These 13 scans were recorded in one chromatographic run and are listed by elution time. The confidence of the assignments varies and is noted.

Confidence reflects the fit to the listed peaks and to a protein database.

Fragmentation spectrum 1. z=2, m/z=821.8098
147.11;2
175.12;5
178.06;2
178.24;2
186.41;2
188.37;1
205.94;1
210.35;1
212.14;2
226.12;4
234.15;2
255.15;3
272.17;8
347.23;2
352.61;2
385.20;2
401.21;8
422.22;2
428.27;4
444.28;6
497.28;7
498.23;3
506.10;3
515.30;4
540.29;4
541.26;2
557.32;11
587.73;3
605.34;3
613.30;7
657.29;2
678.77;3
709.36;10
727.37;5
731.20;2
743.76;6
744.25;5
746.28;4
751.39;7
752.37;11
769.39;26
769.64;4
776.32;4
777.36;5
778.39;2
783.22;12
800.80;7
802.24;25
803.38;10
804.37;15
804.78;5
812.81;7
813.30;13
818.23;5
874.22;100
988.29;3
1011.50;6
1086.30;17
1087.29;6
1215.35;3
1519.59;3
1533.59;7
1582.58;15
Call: C[+57.0215]C[+57.0215]QC[+57.0215]GADPDERPR with a sodium ion in place of a proton (+21.982 Da); the site is not settled, probability 0.40; else something else, probability 0.60
Annotation: 175.12 (y1); 255.15 (y2-NH3); 272.17 (y2); 385.20 (y6^2+); 428.27 (y3); 498.23 (internal PDER); 540.29 (y4-NH3); 557.32 (y4); 751.39 (y6-H2O); 752.37 (y6-NH3); 769.39 (y6); 812.81 (prec-H2O^2+); 813.30 (prec-NH3^2+); 874.22 (b7); 1086.30 (b9); 1215.35 (b10)

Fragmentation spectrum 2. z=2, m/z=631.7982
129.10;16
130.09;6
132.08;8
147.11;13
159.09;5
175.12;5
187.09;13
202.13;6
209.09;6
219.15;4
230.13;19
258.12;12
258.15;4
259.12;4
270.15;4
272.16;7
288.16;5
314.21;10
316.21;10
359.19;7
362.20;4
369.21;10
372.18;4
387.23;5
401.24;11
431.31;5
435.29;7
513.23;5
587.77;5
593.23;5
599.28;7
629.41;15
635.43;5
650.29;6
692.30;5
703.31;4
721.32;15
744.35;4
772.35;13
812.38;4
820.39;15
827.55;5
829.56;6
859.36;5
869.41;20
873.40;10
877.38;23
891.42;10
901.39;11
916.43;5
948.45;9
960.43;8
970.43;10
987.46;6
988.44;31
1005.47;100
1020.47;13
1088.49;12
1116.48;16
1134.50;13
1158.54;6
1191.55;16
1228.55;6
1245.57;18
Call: AWGQVAHESQK with a sodium ion in place of a proton (+21.982 Da); the site is not settled, probability 0.90
Annotation: 129.10 (y1-H2O); 130.09 (y1-NH3); 147.11 (y1); 159.09 (imm W); 230.13 (a2); 258.12 (b2); 258.15 (y2-NH3); 362.20 (y3); 513.23 (y4); 587.77 (y10-NH3^2+); 650.29 (y5); 703.31 (y6-H2O); 721.32 (y6); 820.39 (y7); 873.40 (a8); 901.39 (b8); 948.45 (y8); 987.46 (y9-H2O); 988.44 (y9-NH3); 1005.47 (y9); 1088.49 (a10); 1116.48 (b10); 1191.55 (y10)

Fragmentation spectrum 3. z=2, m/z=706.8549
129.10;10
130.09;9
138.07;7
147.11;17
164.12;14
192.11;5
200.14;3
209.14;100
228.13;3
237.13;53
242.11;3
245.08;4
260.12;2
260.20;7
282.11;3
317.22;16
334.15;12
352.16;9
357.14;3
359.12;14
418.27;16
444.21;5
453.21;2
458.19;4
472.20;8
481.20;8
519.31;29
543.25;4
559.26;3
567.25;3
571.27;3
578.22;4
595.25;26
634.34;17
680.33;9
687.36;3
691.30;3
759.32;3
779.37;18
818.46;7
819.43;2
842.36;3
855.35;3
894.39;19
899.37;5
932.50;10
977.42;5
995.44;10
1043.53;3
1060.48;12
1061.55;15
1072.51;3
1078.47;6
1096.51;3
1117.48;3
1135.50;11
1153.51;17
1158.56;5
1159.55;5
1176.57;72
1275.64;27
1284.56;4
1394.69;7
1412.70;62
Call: HVDENIADTTGIK, probability 0.99
Formula: C59H97N17O23
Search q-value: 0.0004
Residues the ladder does not order: I6-A7
Annotation: 129.10 (y1-H2O); 130.09 (y1-NH3); 147.11 (y1); 200.14 (internal NI-CO); 209.14 (a2); 228.13 (internal NI); 237.13 (b2); 242.11 (internal TTG-H2O); 245.08 (internal DE); 260.12 (internal TTG); 260.20 (y2); 317.22 (y3); 334.15 (b3-H2O); 352.16 (b3); 359.12 (internal DEN); 418.27 (y4); 453.21 (a4); 458.19 (internal VDEN); 472.20 (internal DENI); 481.20 (b4); 519.31 (y5); 567.25 (a5); 578.22 (b5-NH3); 595.25 (b5); 634.34 (y6); 687.36 (y7-H2O); 691.30 (b6-NH3); 779.37 (b7); 818.46 (y8); 894.39 (b8); 932.50 (y9); 995.44 (b9); 1043.53 (y10-H2O); 1061.55 (y10); 1135.50 (b11-H2O); 1153.51 (b11); 1158.56 (y11-H2O); 1159.55 (y11-NH3); 1176.57 (y11); 1275.64 (y12); 1412.70 (prec)

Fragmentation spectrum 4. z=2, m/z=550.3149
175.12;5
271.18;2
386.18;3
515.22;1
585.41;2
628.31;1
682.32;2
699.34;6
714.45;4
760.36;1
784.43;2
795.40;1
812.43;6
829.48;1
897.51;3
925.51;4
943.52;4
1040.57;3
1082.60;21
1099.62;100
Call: unknown

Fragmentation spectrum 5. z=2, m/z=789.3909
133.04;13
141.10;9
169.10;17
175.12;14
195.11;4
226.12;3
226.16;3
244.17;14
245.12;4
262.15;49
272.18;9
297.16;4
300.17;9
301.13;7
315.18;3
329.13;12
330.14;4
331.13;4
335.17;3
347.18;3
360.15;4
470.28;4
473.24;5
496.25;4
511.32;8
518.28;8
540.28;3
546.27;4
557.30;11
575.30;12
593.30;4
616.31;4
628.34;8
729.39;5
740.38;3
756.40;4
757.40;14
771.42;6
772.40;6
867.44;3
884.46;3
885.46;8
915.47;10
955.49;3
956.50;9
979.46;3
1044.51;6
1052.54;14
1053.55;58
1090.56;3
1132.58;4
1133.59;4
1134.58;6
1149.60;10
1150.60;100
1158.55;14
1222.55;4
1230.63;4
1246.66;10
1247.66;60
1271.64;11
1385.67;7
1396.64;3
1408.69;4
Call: KNINEWIQ[+0.9840]M[+15.9949]QTR, probability 0.15; else KNINEWIQM[+15.9949]Q[+0.9840]TR, probability 0.10; else something else, probability 0.75
The fragments leave the site open.
Annotation (top candidate): 175.12 (y1); 226.12 (b2-NH3); 470.28 (b4); 616.31 (y5-CH4SO); 729.39 (y6-CH4SO); 915.47 (y7-CH4SO); 979.46 (y7); 1044.51 (y8-CH4SO); 1158.55 (y9-CH4SO); 1222.55 (y9); 1271.64 (y10-CH4SO); 1385.67 (b11-H2O)

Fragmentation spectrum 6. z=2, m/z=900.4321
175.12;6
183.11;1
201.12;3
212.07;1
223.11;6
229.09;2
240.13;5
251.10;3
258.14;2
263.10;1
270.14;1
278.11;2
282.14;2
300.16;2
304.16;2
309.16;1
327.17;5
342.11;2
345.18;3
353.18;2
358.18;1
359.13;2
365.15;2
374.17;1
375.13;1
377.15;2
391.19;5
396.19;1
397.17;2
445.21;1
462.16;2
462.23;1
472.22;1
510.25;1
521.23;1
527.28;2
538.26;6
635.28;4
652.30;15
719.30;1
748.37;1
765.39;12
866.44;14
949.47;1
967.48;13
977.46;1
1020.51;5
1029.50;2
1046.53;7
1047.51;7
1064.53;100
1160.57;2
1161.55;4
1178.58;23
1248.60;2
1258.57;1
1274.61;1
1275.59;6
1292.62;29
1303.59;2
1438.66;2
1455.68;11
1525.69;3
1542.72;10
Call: GSISYNNPTTLNFSER, probability 0.75; else something else, probability 0.25
Annotation: 175.12 (y1); 183.11 (internal SI-H2O); 201.12 (internal SI); 223.11 (internal SY-CO); 229.09 (internal NN); 240.13 (b3-H2O); 251.10 (internal SY); 258.14 (b3); 278.11 (internal YN); 282.14 (internal PTT-H2O); 300.16 (internal PTT); 304.16 (y2); 327.17 (b4-H2O); 345.18 (b4); 365.15 (internal SYN); 374.17 (y3-NH3); 391.19 (y3); 462.23 (internal LNFS); 521.23 (y4-NH3); 527.28 (internal PTTLN); 538.26 (y4); 635.28 (y5-NH3); 652.30 (y5); 719.30 (b7-NH3); 748.37 (y6-NH3); 765.39 (y6); 866.44 (y7); 949.47 (y8-H2O); 967.48 (y8); 1046.53 (y9-H2O); 1047.51 (y9-NH3); 1064.53 (y9); 1160.57 (y10-H2O); 1161.55 (y10-NH3); 1178.58 (y10); 1274.61 (y11-H2O); 1275.59 (y11-NH3); 1292.62 (y11); 1438.66 (y12-NH3); 1455.68 (y12); 1525.69 (y13-NH3); 1542.72 (y13)

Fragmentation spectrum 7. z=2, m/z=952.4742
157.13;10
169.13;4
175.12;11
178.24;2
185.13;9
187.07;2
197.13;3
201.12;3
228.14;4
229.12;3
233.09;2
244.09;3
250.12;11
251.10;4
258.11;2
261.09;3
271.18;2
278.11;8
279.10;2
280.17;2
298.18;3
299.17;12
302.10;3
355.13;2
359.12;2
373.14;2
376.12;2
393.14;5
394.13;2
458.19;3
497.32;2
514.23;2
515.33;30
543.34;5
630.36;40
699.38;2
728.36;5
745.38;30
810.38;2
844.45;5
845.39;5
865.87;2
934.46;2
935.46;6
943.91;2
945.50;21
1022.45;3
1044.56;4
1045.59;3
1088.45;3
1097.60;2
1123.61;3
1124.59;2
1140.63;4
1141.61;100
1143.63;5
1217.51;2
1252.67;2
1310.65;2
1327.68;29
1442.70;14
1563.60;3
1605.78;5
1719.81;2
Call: AINYDGEPVTVN[+0.9840]DQVIR, probability 0.99
Formula: C82H130N22O30
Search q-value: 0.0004
Residues the ladder does not order: A1-I2, G6-E7, Q14-I16
Annotation: 157.13 (a2); 169.13 (internal PV-CO); 175.12 (y1); 185.13 (b2); 187.07 (internal GE); 197.13 (internal PV); 201.12 (internal VT); 228.14 (internal IN); 244.09 (internal DQ); 250.12 (internal NY-CO); 251.10 (internal YD-CO); 271.18 (a3); 278.11 (internal NY); 279.10 (internal YD); 280.17 (internal PVT-H2O); 298.18 (internal PVT); 299.17 (b3); 302.10 (internal DGE); 359.12 (internal N[+0.9840]DQ); 393.14 (internal NYD); 458.19 (internal VN[+0.9840]DQ); 497.32 (y4-H2O); 515.33 (y4); 630.36 (y5); 728.36 (y6-NH3); 745.38 (y6); 844.45 (y7); 945.50 (y8); 1044.56 (y9); 1123.61 (y10-H2O); 1124.59 (y10-NH3); 1141.61 (y10); 1252.67 (y11-H2O); 1310.65 (y12-NH3); 1327.68 (y12); 1442.70 (y13); 1605.78 (y14); 1719.81 (y15)

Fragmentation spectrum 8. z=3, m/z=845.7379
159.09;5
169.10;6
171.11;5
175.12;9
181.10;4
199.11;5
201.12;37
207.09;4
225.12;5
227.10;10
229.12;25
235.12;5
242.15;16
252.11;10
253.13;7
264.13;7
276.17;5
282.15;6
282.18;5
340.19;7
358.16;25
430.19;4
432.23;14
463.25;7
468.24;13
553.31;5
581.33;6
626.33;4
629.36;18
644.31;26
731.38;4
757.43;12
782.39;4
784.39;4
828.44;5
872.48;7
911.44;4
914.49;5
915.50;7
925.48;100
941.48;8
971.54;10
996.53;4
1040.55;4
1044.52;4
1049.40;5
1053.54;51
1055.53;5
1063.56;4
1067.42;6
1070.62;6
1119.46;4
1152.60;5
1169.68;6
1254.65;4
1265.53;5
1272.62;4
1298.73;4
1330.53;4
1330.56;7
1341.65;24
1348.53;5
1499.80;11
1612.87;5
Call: LQEDSYEESPTTVGAPALPDWAR via the M+3 peak, probability 0.90
Formula: C111H166N28O40
Residues the ladder does not order: L1-Q2, E3-T12, A17-L18, P19-D20, W21-A22
Annotation: 159.09 (imm W); 175.12 (y1); 225.12 (b2-NH3); 242.15 (b2); 282.18 (internal PAL); 432.23 (y3); 463.25 (y8^2+); 644.31 (y5); 828.44 (y7); 925.48 (y8); 996.53 (y9); 1053.54 (y10); 1152.60 (y11)

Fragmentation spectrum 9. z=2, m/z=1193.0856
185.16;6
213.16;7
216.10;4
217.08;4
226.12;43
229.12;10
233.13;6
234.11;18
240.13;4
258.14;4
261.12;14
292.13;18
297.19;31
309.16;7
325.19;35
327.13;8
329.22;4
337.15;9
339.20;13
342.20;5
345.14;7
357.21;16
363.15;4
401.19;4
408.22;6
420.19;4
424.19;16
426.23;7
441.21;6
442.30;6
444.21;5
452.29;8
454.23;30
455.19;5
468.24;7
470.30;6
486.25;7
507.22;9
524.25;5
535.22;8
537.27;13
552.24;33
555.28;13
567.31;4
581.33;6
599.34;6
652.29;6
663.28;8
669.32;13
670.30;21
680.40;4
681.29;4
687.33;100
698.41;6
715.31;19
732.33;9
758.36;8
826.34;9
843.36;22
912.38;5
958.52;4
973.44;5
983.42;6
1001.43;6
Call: LVGSIVEPYYQYQSAPGAVETN, probability 0.90
Formula: C108H161N25O36
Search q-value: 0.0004
Residues the ladder does not order: L1-V2, G3-S4, V6-E7, P8-Y9, Y10-S14, P16-V19, T21-N22
Annotation: 185.16 (a2); 213.16 (b2); 216.10 (y2-H2O); 217.08 (y2-NH3); 226.12 (internal APG); 234.11 (y2); 240.13 (internal GSI-H2O); 258.14 (internal GSI); 325.19 (internal PGAV); 329.22 (a4); 339.20 (b4-H2O); 342.20 (internal IVE); 345.14 (y3-H2O); 357.21 (b4); 363.15 (y3); 420.19 (internal QYQ); 424.19 (internal PYY); 442.30 (a5); 444.21 (y4-H2O); 452.29 (b5-H2O); 454.23 (internal PGAVE); 455.19 (internal YYQ); 470.30 (b5); 507.22 (internal QYQS); 552.24 (internal PYYQ); 555.28 (internal PGAVET); 669.32 (y7-H2O); 670.30 (y7-NH3); 680.40 (b7-H2O); 687.33 (y7); 698.41 (b7); 715.31 (internal PYYQY); 758.36 (y8); 843.36 (internal PYYQYQ); 958.52 (b9)

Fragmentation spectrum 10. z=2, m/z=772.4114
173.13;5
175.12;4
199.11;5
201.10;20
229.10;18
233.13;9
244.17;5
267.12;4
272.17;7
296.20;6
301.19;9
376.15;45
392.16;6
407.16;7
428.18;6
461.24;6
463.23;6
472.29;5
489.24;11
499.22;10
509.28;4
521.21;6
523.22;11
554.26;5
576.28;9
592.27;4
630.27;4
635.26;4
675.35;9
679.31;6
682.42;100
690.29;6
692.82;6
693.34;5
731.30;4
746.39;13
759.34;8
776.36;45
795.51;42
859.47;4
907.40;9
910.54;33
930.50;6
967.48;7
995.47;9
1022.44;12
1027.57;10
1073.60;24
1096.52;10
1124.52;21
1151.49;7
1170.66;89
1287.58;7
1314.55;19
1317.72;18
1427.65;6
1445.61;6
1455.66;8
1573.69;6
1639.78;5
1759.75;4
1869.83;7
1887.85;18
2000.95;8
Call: no confident match

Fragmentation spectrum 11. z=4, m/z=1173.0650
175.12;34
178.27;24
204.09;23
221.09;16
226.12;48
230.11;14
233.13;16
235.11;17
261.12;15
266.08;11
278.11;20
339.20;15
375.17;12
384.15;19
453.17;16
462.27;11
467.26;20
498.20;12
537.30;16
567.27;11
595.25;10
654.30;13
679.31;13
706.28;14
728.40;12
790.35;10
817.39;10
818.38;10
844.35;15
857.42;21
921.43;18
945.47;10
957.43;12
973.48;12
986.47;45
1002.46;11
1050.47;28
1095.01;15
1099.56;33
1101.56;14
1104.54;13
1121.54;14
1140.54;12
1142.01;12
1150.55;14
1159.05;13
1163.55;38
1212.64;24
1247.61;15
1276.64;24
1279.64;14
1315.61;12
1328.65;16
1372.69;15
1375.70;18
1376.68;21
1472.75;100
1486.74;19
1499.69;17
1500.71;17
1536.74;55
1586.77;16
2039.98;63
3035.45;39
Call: YGYNPQLQFAN[+0.9840]GEAVPARPHNYHINNANPYLLEELEM[+15.9949]LDR via the M+1 peak, probability 0.75; else YGYNPQLQFANGEAVPARPHNYHINNANPYLLEELEM[+15.9949]LDR via the M+2 peak, probability 0.10; else something else, probability 0.15
The 1 Da shift has two readings: isotope or deamidation.
Annotation (top candidate): 175.12 (y1); 221.09 (b2); 339.20 (internal PQL); 375.17 (internal YNP); 384.15 (b3); 467.26 (internal PQLQ); 498.20 (b4); 595.25 (b5); 679.31 (y5); 706.28 (b6-NH3); 817.39 (y13-NH3^2+); 818.38 (b7-H2O); 921.43 (y7); 986.47 (y8-CH4SO); 1050.47 (y8); 1099.56 (y9-CH4SO); 1163.55 (y9); 1212.64 (y10-CH4SO); 1276.64 (y10); 1375.70 (y11-CH4SO); 1472.75 (y12-CH4SO); 1536.74 (y12); 3035.45 (y25)

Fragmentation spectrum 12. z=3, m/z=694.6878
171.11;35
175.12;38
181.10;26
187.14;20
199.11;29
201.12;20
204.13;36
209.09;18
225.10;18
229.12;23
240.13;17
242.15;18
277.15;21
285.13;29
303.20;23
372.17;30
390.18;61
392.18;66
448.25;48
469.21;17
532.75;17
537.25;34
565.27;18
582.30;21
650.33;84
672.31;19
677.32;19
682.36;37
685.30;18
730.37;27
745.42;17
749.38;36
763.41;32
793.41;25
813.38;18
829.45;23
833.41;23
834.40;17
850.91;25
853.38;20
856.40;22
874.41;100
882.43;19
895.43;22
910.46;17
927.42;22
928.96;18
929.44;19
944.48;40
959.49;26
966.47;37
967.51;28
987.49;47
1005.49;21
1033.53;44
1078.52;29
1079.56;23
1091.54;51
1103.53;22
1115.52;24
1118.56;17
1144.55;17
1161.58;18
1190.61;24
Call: KLADQC[+57.0215]TGLQGFLIFHSF, probability 0.90
Formula: C96H144N24O26S
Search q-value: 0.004
Residues the ladder does not order: K1-G8, H16-F18
Annotation: 372.17 (y3-H2O); 390.18 (y3); 537.25 (y4); 650.33 (y5); 763.41 (y6); 856.40 (b8-H2O); 874.41 (b8); 910.46 (y7); 959.49 (a9); 967.51 (y8); 987.49 (b9); 1078.52 (y9-NH3); 1190.61 (y10-H2O)

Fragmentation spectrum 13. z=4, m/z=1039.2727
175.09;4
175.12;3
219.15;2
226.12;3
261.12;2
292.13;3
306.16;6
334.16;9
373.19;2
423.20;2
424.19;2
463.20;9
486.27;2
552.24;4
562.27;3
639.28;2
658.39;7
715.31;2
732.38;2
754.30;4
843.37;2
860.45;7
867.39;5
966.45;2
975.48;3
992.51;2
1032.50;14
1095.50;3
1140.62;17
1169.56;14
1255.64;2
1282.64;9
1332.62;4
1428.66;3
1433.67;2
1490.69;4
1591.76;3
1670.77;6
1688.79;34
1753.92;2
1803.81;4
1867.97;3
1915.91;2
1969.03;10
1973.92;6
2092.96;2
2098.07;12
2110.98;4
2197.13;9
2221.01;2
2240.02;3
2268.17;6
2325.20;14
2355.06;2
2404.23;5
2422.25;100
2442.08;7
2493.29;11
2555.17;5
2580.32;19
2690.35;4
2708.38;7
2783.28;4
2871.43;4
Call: LVGSFVEPYYQYQSAPGAVETNSAALRDPVFYQFIAR, probability 0.40; else something else, probability 0.60
Annotation: 175.12 (y1); 226.12 (internal APG); 261.12 (internal PY); 292.13 (internal YQ); 424.19 (internal PYY); 486.27 (b5-H2O); 552.24 (internal PYYQ); 992.51 (b9); 1140.62 (y9); 1255.64 (y10); 1753.92 (y15); 1867.97 (y16); 1969.03 (y17); 2098.07 (y18); 2197.13 (y19); 2268.17 (y20); 2325.20 (y21); 2404.23 (y22-H2O); 2422.25 (y22); 2493.29 (y23); 2580.32 (y24); 2690.35 (y25-H2O); 2708.38 (y25); 2871.43 (y26)

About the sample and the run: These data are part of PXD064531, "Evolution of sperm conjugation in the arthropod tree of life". The sample: organism: Cuerna striata; material: spermatostyles (pooled from several males); extract: SDS-PAGE gel slice, in-gel tryptic digest; fraction: gel slice 2. Proteolytic enzyme: trypsin. Instrument for these spectra: Orbitrap Fusion Lumos.